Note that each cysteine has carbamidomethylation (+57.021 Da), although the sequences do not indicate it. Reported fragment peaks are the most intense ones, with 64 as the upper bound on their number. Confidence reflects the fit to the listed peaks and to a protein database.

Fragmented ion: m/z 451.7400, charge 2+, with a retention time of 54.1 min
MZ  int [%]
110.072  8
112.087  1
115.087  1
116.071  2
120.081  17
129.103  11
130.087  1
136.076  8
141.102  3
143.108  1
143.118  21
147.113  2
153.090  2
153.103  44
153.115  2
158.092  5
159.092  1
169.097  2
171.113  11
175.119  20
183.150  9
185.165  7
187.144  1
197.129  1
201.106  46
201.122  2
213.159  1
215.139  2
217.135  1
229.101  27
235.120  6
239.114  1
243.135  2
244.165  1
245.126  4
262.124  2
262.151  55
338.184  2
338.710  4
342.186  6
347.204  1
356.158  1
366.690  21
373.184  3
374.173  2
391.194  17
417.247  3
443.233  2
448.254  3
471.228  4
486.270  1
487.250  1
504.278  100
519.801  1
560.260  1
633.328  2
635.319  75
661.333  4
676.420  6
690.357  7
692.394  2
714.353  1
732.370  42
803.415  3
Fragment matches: 504.278 = y4 | 635.319 = y5 | 262.151 = y2 | 201.106 = int. PM-28 | 153.103 = b2-18 | 732.370 = y6 | 229.101 = int. PM | 366.690 = y6^2+ | 143.118 = a2 | 175.119 = y1 | 391.194 = y3 | 171.113 = b2 | 342.186 = int. PML | 158.092 = y1-17 | 245.126 = y2-17 | 471.228 = int. PMLE | 803.415 = y7 | 373.184 = y3-18 | 141.102 = int. AP-28 | 215.139 = int. LE-28 | 374.173 = int. MLE | 169.097 = int. AP | 243.135 = int. LE | 443.233 = parent-17^2+ | 487.250 = y4-17 | 486.270 = y4-18 | 112.087 = immonium R-17
Top hit: VAPMLESR - confident, 99%
Modified residues: none; Elemental formula: C38H67N11O12S; Monoisotopic mass: 901.4691 Da; Mass error: -4.1 ppm; Cleavages seen: 7 of 7; Taxon: Homo sapiens; Observed mass: 901.465 Da; Order not shown by the fragments: none

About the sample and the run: The sample was sourced from Homo sapiens. Precursor fragmentation: HCD.